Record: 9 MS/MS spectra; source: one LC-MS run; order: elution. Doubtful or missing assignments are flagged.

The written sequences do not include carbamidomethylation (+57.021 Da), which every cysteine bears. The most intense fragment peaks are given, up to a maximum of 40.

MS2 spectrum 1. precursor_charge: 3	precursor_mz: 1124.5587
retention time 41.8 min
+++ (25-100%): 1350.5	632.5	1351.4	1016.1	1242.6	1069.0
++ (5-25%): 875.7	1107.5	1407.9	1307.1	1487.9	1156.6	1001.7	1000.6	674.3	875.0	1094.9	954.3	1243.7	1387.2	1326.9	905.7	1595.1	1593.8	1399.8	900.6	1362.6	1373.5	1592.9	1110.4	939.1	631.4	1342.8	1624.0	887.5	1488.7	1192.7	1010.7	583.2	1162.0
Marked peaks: -
Candidate: unassigned
Observed mass: 3370.654 Da

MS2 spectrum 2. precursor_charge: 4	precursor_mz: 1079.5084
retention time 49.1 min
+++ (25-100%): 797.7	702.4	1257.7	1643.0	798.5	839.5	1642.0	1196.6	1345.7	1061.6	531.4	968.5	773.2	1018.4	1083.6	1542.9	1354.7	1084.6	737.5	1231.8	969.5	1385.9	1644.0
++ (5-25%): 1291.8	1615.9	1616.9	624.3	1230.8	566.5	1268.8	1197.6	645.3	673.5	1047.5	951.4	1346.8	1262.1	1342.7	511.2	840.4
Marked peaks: {"y5": 531.4, "y6": 645.3, "y7": 702.4, "y8": 839.5, "y9": 968.5, "y10": 1083.6, "y11": 1196.6, "y13": 1354.7, "y15": 1615.9, "y25(2+)": 1385.9, "y29(2+)": 1542.9, "y35(3+)": 1268.8, "b5": 511.2, "b6": 624.3, "b9": 1018.4, "b10(2+)": 566.5, "b11": 1230.8, "b12": 1345.7, "b12(2+)": 673.5, "b14(2+)": 737.5, "b15(2+)": 773.2, "b35(3+)": 1262.1, "y9-17 or y18(2+)": 951.4, "y23(2+) or b24-18(2+)": 1291.8, "y8 isotope": 840.4, "y9 isotope": 969.5, "y10 isotope": 1084.6, "y11 isotope": 1197.6, "b12 isotope": 1346.8, "y15 isotope": 1616.9}
Candidate: GSTHQLHEQLVDGAASTFDKYQVSVTCSAIDEHGNPTGEK isolated at M+1
Confidence: 0.70
Next best: GSTHQLHEQLVDGAASTFDKYQ(+0.98)VSVTCSAIDEHGNPTGEK (prob. 0.05); GSTHQLHEQLVDGAASTFDKYQVSVTCSAIDEHGN(+0.98)PTGEK (prob. 0.05)
Observed mass: 4314.004 Da (M+1 peak)

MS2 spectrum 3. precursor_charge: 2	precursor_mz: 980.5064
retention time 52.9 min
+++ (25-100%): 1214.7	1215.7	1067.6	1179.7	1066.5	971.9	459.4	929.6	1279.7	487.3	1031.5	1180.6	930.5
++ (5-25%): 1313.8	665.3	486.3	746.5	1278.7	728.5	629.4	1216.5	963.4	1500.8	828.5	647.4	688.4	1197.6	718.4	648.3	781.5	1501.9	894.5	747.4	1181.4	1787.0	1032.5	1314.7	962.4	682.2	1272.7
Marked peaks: {"y4": 459.4, "y6": 688.4, "y10": 1214.7, "y11": 1313.8, "b5": 647.4, "b6": 746.5, "b10": 1272.7, "y10-17": 1197.6, "b5-18": 629.4, "b6-18": 728.5, "a6": 718.4, "precursor-18(2+)": 971.9, "b6 isotope": 747.4, "y11 isotope": 1314.7}
Candidate: FTLVWVPEYHNN(+0.98)GVKR
Confidence: 0.70
Observed mass: 1958.998 Da

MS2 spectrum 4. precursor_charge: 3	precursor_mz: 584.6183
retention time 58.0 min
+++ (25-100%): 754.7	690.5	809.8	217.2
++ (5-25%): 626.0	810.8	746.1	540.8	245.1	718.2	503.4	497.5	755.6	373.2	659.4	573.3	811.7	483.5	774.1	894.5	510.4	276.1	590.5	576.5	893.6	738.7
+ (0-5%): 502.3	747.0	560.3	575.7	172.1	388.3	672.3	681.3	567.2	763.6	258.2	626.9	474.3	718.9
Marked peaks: {"y3": 388.3, "y4": 503.4, "y8(2+)": 483.5, "y9(2+)": 540.8, "y10(2+)": 590.5, "y11(2+)": 626.0, "y12(2+)": 690.5, "y13(2+)": 754.7, "b2": 245.1, "b3": 373.2, "b4": 502.3, "b5": 573.3, "b6": 672.3, "a2": 217.2}
Candidate: MLQEAVDSLFDN(+0.98)GRR
Confidence: 0.95
Monoisotopic mass: 1750.8308 Da | Backbone bonds with an ion: 8 of 14 | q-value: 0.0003 | Observed mass: 1750.833 Da

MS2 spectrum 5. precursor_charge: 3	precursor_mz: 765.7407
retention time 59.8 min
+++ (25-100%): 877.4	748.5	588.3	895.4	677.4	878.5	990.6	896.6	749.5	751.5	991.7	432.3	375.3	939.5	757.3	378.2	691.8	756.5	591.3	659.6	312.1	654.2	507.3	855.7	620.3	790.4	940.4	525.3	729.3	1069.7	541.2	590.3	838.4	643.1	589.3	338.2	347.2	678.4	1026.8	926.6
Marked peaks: {"y3": 375.3, "y4": 432.3, "y6": 588.3, "y7": 751.5, "y8": 838.4, "y9": 895.4, "b7": 756.5, "b10": 1069.7, "b14(2+)": 729.3, "y6 isotope": 589.3, "y9 isotope": 896.6}
Candidate: VLDQN(+0.98)GKLVTVTMGSYGVGISR
Confidence: 0.75
Next best: VLDQ(+0.98)NGKLVTVTMGSYGVGISR (prob. 0.10)
The site of the modification is ambiguous.
Observed mass: 2294.200 Da

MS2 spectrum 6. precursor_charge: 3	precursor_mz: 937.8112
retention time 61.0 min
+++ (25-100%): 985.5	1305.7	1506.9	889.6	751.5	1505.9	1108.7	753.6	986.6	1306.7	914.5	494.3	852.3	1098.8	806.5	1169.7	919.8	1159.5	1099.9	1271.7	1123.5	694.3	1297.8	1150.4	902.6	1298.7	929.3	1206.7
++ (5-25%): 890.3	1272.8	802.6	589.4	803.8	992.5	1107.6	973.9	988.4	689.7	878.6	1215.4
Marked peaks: {"y12": 1108.7, "y13": 1271.7, "y15": 1505.9, "y15(2+)": 753.6, "y22(2+)": 1123.5, "y23(2+)": 1159.5, "b5": 494.3, "b8": 806.5, "b10": 992.5, "b11": 1107.6, "b12": 1206.7, "b13": 1305.7, "b16(2+) or y17(2+)": 852.3, "y13 isotope": 1272.8, "b13 isotope": 1306.7, "y15 isotope": 1506.9}
Candidate: AADHVAQLADDVVPHYGISTGFGALASK isolated at M+1
Confidence: 0.90
Monoisotopic mass: 2809.4035 Da | Backbone bonds with an ion: 9 of 27 | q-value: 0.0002 | Observed mass: 2810.412 Da (M+1 peak)

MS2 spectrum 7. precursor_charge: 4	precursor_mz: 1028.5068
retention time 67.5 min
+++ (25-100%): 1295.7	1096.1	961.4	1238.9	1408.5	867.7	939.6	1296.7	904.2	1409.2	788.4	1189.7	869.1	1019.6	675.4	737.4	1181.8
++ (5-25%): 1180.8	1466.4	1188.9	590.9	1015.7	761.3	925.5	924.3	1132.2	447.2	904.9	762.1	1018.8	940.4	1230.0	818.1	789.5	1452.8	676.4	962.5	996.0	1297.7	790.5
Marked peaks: {"y14(2+)": 869.1, "y16(2+)": 961.4, "y19(2+)": 1132.2, "y20(2+)": 1189.7, "y21(2+)": 1238.9, "y25(2+)": 1466.4, "y26(3+)": 1015.7, "b6": 737.4, "b8": 939.6, "b10": 1180.8, "b10(2+)": 590.9, "b14(2+)": 818.1, "b15(2+) or b23(3+)": 867.7, "b11 or y22(2+)": 1295.7, "b8 isotope": 940.4}
Candidate: RHLQAMSDQLDPELVDDLLNAPQLTEHDLVDQ(+0.98)ERR
Confidence: 0.35
Next best: RHLQAMSDQLDPELVDDLLNAPQ(+0.98)LTEHDLVDQERR (prob. 0.30); RHLQAMSDQLDPELVDDLLN(+0.98)APQLTEHDLVDQERR (prob. 0.10)
The site of the modification is ambiguous.
Observed mass: 4109.998 Da

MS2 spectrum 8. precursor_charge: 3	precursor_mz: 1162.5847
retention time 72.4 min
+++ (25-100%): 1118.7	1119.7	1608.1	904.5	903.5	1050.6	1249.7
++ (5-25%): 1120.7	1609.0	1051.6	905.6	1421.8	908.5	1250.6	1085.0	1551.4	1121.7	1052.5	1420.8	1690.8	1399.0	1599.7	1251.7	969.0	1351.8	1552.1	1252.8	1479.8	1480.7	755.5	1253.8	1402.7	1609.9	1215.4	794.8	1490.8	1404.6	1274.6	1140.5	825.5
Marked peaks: {"y6": 794.8, "y7": 908.5, "y9": 1118.7, "y10": 1249.7, "y12": 1479.8, "y24(2+)": 1274.6, "y9 isotope": 1119.7, "y10 isotope": 1250.6, "y12 isotope": 1480.7}
Candidate: LMLAHTAEAQGVVAAETIAGAETMPINYDMIPR isolated at M+1
Confidence: 0.40
Next best: LMLAHTAEAQGVVAAETIAGAETMPIN(+0.98)YDMIPR (prob. 0.10)
Observed mass: 3484.732 Da (M+1 peak)

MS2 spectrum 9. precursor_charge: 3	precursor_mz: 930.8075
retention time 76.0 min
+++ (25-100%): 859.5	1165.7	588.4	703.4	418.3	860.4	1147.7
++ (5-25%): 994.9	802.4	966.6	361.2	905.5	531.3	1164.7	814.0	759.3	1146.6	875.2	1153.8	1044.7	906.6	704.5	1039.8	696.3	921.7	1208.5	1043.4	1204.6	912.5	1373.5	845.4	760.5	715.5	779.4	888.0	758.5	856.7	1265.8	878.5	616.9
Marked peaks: {"y2": 361.2, "y3": 418.3, "y4": 531.3, "y5": 588.4, "y6": 703.4, "y7": 802.4, "y8": 859.5, "y10": 1043.4, "y24(2+)": 1164.7, "b12": 1165.7, "b14(2+)": 696.3, "b20(2+)": 966.6, "b21(2+)": 994.9, "b22(2+)": 1044.7, "y9-18": 912.5, "b12-18": 1147.7, "a9": 878.5, "y6 isotope": 704.5, "y8 isotope": 860.4}
Candidate: FTVN(+0.98)TLTGASTAPELDGALAGVDGIGWR
Confidence: 0.25
Observed mass: 2789.401 Da

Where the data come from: Sample source (organism): Cutibacterium granulosum DSM 20700. Proteolysis: trypsin. Run on Orbitrap Fusion Lumos, fragmented with CID. Fragments were measured at unit resolution, so match them within 0.5 m/z.